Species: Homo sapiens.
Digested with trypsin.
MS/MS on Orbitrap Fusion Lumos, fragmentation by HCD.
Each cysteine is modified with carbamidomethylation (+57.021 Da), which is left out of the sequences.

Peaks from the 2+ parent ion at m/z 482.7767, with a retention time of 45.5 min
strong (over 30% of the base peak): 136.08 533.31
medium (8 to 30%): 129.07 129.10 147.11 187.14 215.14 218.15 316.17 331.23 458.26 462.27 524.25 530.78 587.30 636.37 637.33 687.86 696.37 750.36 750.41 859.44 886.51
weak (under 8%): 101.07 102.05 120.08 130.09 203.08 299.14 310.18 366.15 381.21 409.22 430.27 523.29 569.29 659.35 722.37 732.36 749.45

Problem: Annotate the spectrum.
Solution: Y immonium at 136.08, a2 at 187.14, b2 at 215.14, y3 at 409.22, y4 at 524.25, y5 at 637.33, y6 at 750.41

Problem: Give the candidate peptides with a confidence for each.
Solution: TLLLDAYR
Assignment confidence: probable, 90%
Probable second peptide in the scan: KSEIEYYAMLAK (3+, m/z 482.58): y1 at 147.11, y2 at 218.15, y3 at 331.23, b4 at 458.26, y4 at 462.27, y5 at 533.31, b5 at 587.30, y6 at 696.37, y7 at 859.44